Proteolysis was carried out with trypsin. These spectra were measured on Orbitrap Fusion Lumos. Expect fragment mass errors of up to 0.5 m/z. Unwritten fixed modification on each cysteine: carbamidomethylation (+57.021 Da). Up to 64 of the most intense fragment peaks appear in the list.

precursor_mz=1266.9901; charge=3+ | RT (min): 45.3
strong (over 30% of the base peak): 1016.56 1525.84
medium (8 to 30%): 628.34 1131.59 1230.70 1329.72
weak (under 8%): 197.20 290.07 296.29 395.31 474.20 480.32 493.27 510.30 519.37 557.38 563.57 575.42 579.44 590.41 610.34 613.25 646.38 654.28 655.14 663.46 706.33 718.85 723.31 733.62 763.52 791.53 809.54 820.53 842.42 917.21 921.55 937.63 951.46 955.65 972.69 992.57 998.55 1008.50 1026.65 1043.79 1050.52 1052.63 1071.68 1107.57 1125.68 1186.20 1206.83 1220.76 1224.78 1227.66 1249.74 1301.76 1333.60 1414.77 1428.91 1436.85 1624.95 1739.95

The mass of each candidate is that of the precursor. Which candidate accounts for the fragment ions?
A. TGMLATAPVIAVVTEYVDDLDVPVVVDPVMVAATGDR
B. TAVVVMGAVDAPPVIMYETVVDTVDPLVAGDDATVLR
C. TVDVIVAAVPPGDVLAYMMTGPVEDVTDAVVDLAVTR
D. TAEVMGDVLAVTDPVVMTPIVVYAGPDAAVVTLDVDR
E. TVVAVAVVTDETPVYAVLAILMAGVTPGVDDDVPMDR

Result: A, TGMLATAPVIAVVTEYVDDLDVPVVVDPVMVAATGDR.

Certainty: 99%
Explained peaks: y(15) = 1525.84 | y(10) = 1016.56 | y(11) = 1131.59 | y(12) = 1230.70 | y(13) = 1329.72 | b(7)-H2O = 628.34 | y(15)^2 = 763.52 | y(17) = 1739.95 | b(7) = 646.38 | y(16) = 1624.95 | y(14) = 1428.91 | y(6) = 590.41 | b(11) = 1026.65 | b(13) = 1224.78 | b(10)-H2O = 937.63 | b(9) = 842.42 | b(12) = 1125.68 | y(8) = 820.53 | b(6) = 575.42 | b(11)-H2O = 1008.50 | b(10) = 955.65 | b(13)-H2O = 1206.83 | b(5) = 474.20 | b(15)-H2O = 1436.85 | b(23)^2 = 1186.20 | y(5) = 519.37